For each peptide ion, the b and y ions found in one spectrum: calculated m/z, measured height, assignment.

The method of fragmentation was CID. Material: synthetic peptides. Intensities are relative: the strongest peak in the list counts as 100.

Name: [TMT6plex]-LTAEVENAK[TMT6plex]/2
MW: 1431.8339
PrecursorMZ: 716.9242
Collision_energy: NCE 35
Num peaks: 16
343.2543 1 b1
376.2757 48 y1
444.3019 2 b2
447.3128 30 y2
515.3391 100 b3
545.8007 4 y8^2
561.3558 2 y3
644.3817 52 b4
690.3984 8 y4
743.4501 2 b5
789.4668 45 y5
872.4927 1 b6
918.5094 70 y6
986.5356 19 b7
989.5465 3 y7
1057.5728 20 b8

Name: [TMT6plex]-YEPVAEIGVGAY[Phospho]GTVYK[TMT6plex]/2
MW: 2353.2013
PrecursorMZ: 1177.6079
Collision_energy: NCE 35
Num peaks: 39
376.2757 24 y1
393.2336 17 b1
522.2761 78 b2
539.3391 37 y2
584.2861 1 y8^2
619.3289 12 b3
638.4075 11 y3
662.3310 2 y10^2
718.3973 45 b4
739.4551 3 y4
783.3943 1 y12^2
789.4344 39 b5
796.4766 22 y5
818.9129 3 y13^2
868.4471 5 y14^2
916.9735 7 y15^2
918.4770 100 b6
981.4948 2 y16^2
1031.5610 93 b7
1039.5062 20 y6
1088.5825 72 b8
1110.5433 30 y7
1167.5648 41 y8
1187.6510 40 b9
1244.6724 18 b10
1266.6333 21 y9
1315.7096 17 b11
1323.6548 88 y10
1436.7388 47 y11
1558.7391 9 b12
1565.7814 7 y12
1615.7606 1 b13
1636.8185 31 y13
1716.8083 4 b14
1735.8870 11 y14
1815.8767 11 b15
1832.9397 56 y15
1961.9823 5 y16
1978.9401 14 b16

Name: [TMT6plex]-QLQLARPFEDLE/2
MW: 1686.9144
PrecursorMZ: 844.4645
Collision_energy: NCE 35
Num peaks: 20
358.2288 5 b1
470.3005 4 b6^2
471.3128 5 b2
488.7404 3 y8^2
592.3611 2 b8^2
599.3714 8 b3
652.2825 1 y5
656.8824 8 b9^2
665.8537 5 y11^2
712.4555 14 b4
714.3959 100 b10^2
749.3352 6 y6
770.9379 39 b11^2
783.4926 6 b5
905.4363 3 y7
939.5937 7 b6
976.4734 4 y8
1089.5575 4 y9
1217.6161 3 y10
1330.7002 6 y11

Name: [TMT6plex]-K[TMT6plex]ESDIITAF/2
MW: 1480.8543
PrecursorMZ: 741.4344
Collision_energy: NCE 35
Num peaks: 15
237.1234 1 y2
338.1711 2 y3
451.2551 2 y4
459.7685 100 b4^2
516.3105 59 b5^2
564.3392 2 y5
572.8525 76 b6^2
587.4281 3 b1
623.3764 69 b7^2
658.8950 71 b8^2
716.4707 3 b2
918.5297 9 b4
1031.6138 10 b5
1144.6978 16 b6
1245.7455 1 b7

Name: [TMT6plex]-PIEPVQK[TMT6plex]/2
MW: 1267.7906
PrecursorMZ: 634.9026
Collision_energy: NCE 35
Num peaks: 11
376.2757 10 y1
440.3070 8 b2
504.3343 6 y2
569.3496 32 b3
603.4027 100 y3
666.4024 1 b4
700.4555 41 y4
765.4708 4 b5
829.4981 9 y5
893.5294 5 b6
942.5822 3 y6

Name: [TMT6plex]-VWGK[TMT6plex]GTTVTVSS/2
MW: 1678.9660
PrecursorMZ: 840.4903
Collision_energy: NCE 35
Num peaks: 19
329.2386 7 b1
515.3179 4 b2
544.3369 6 b6^2
572.3394 2 b3
594.8607 28 b7^2
644.3949 44 b8^2
676.3746 1 y11^2
694.9188 100 b9^2
744.4529 73 b10^2
787.9689 70 b11^2
929.5973 3 b4
986.6188 1 b5
1087.6664 2 b6
1108.6411 1 y9
1165.6626 5 y10
1188.7141 2 b7
1287.7825 3 b8
1351.7419 10 y11
1388.8302 2 b9

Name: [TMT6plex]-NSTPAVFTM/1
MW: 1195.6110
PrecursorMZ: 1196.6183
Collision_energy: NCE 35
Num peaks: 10
344.2131 3 b1
431.2452 11 b2
532.2928 50 b3
629.3456 1 b4
665.3327 9 y6
700.3827 52 b5
766.3804 2 y7
799.4511 100 b6
946.5195 77 b7
1047.5673 51 b8

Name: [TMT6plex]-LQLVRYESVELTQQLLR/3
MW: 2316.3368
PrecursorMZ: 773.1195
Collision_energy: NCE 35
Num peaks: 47
288.2030 3 y2
329.2057 3 y5^2
343.2543 15 b1
379.7296 1 y6^2
401.2871 4 y3
420.2869 14 b5^2
436.2716 3 y7^2
471.3128 12 b2
500.7929 1 y8^2
501.8185 7 b6^2
529.3456 10 y4
550.3271 2 y9^2
566.3398 33 b7^2
584.3969 17 b3
593.8431 5 y10^2
609.8558 15 b8^2
657.4042 12 y5
658.3644 9 y11^2
659.3900 16 b9^2
683.4653 38 b4
723.9113 100 b10^2
739.8961 9 y12^2
758.4519 44 y6
780.4534 15 b11^2
817.9467 4 y13^2
830.9772 12 b12^2
839.5665 4 b5
867.4809 9 y14^2
871.5359 28 y7
895.0065 15 b13^2
924.0229 4 y15^2
959.0358 50 b14^2
988.0522 36 y16^2
1000.5786 20 y8
1002.6298 4 b6
1015.5778 28 b15^2
1072.1199 25 b16^2
1099.6470 8 y9
1131.6724 2 b7
1186.6790 21 y10
1218.7043 3 b8
1315.7216 5 y11
1317.7728 5 b9
1446.8154 3 b10
1478.7849 7 y12
1559.8994 2 b11
1660.9471 1 b12

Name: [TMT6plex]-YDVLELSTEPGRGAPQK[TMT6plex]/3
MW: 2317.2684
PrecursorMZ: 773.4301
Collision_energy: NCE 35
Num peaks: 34
301.1972 2 y3^2
365.2265 3 y5^2
376.2757 12 y1
393.2336 5 b1
504.3343 3 y2
508.2605 34 b2
520.3141 100 y8^2
584.8354 4 y9^2
601.3871 25 y3
607.3289 11 b3
635.3593 6 y10^2
672.4242 5 y4
678.8753 15 y11^2
720.4130 15 b4
729.4457 16 y5
735.4173 52 y12^2
795.4222 9 b12^2
799.9386 11 y13^2
823.9330 2 b13^2
849.4556 27 b5
856.4807 18 y14^2
859.4515 10 b14^2
885.5468 3 y6
906.0148 26 y15^2
962.5396 12 b6
963.5283 29 y16^2
972.0072 9 b16^2
1039.6210 9 y8
1049.5717 7 b7
1150.6193 4 b8
1168.6636 2 y9
1279.6619 21 b9
1356.7433 2 y11
1717.8959 1 b14

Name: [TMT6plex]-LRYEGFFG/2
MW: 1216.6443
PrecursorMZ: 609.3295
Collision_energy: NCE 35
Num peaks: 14
223.1077 14 y2
343.2543 5 b1
396.2343 49 b4^2
424.7450 15 b5^2
498.2792 51 b6^2
499.3554 10 b2
556.2402 2 y5
571.8134 100 b7^2
662.4187 2 b3
719.3035 1 y6
791.4613 4 b4
848.4828 5 b5
875.4046 4 y7
995.5512 29 b6

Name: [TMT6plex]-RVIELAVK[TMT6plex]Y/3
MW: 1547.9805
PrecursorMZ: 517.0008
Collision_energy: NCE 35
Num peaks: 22
182.0812 2 y1
193.6393 2 b1^2
243.1735 2 b2^2
299.7155 3 b3^2
355.2259 1 y4^2
364.2368 25 b4^2
386.2713 3 b1
420.7789 17 b5^2
456.2974 100 b6^2
485.3397 2 b2
505.8316 18 b7^2
539.3391 30 y2
582.3655 1 y8^2
598.4238 2 b3
638.4075 16 y3
684.4606 8 b8^2
709.4446 11 y4
727.4664 4 b4
822.5287 9 y5
840.5505 3 b5
911.5876 6 b6
1010.6560 3 b7

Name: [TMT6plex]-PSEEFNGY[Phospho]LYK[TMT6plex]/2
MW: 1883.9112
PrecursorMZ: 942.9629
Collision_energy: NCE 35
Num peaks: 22
376.2757 56 y1
414.2550 9 b2
539.3391 27 y2
543.2976 38 b3
607.2964 2 y7^2
652.4232 22 y3
671.8177 4 y8^2
672.3402 52 b4
779.8550 1 y10^2
819.4086 36 b5
895.4528 52 y4
933.4515 100 b6
952.4742 31 y5
990.4730 12 b7
1066.5172 27 y6
1213.5856 36 y7
1233.5027 20 b8
1342.6282 10 y8
1346.5867 21 b9
1471.6708 2 y9
1509.6500 36 b10
1558.7028 7 y10

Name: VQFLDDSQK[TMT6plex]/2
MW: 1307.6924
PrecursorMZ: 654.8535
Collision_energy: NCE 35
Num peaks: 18
228.1343 30 b2
353.7003 2 y4^2
375.2027 33 b3
376.2757 100 y1
467.7558 6 y6^2
488.2867 13 b4
504.3343 23 y2
541.2900 53 y7^2
591.3663 39 y3
603.3137 19 b5
605.3193 19 y8^2
706.3933 38 y4
718.3406 17 b6
805.3727 8 b7
821.4202 62 y5
933.4312 11 b8
934.5043 57 y6
1081.5728 100 y7